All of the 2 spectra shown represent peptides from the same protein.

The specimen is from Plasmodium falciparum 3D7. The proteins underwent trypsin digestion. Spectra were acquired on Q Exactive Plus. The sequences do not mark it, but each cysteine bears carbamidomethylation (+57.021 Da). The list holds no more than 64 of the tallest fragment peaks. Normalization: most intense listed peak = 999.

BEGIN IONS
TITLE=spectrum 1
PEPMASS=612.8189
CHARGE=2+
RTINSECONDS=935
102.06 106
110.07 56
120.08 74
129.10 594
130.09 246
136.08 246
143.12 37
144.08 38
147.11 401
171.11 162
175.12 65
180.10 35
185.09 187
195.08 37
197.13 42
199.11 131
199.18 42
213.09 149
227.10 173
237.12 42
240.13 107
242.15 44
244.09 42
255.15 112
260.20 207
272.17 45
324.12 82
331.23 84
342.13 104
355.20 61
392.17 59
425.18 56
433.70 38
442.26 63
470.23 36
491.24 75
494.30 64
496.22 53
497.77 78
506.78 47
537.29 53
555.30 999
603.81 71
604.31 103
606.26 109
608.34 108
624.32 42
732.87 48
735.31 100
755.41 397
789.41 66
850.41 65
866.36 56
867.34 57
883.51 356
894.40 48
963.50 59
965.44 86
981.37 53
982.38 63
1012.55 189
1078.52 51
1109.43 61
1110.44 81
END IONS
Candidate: DPEKFNYALK
Confidence: 99%
Ions assigned: 147.11 is y1 | 260.20 is y2 | 331.23 is y3 | 494.30 is y4 | 608.34 is y5 | 755.41 is y6 | 883.51 is y7 | 442.26 is y7²⁺ | 1012.55 is y8 | 506.78 is y8²⁺ | 555.30 is y9²⁺ | 213.09 is b2 | 342.13 is b3 | 470.23 is b4 | 894.40 is b7 | 965.44 is b8 | 1078.52 is b9 | 129.10 is y1-H2O | 130.09 is y1-NH3 | 497.77 is y8-H2O²⁺ | 195.08 is b2-H2O | 324.12 is b3-H2O | 185.09 is a2 | 603.81 is precursor-H2O²⁺ | 604.31 is precursor-NH3²⁺ | 199.11 is int PE-CO | 227.10 is int PE | 355.20 is int PEK | 425.18 is int FNY | 496.22 is int FNYA | 102.06 is imm E | 120.08 is imm F | 136.08 is imm Y

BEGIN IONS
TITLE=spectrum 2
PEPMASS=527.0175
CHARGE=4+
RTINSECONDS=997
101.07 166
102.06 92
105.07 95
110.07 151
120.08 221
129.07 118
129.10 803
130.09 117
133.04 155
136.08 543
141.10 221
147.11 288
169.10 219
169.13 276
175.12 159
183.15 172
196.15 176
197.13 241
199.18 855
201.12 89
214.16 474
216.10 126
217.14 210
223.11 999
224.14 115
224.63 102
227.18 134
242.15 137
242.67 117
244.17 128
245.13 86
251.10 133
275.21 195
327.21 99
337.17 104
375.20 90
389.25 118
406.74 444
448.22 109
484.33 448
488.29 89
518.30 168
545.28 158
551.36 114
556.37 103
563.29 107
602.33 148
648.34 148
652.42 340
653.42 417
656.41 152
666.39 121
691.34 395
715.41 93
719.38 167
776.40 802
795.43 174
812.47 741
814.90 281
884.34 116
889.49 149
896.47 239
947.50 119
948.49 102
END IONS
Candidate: LISYCTDKEVTEDYIKK
Confidence: 99%
Ions assigned: 147.11 is y1 | 275.21 is y2 | 551.36 is y4 | 666.39 is y5 | 795.43 is y6 | 896.47 is y7 | 814.90 is y13²⁺ | 227.18 is b2 | 129.10 is y1-H2O | 130.09 is y1-NH3 | 199.18 is a2 | 102.06 is imm E | 133.04 is imm C(cam) | 136.08 is imm Y

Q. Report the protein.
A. Gamete antigen 27/25 (PF3D7_1302100, Q8IEU2).

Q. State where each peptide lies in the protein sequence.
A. DPEKFNYALK (59-68), LISYCTDKEVTEDYIKK (105-121).

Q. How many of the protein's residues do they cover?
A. Covered residues: 27/217 (12%).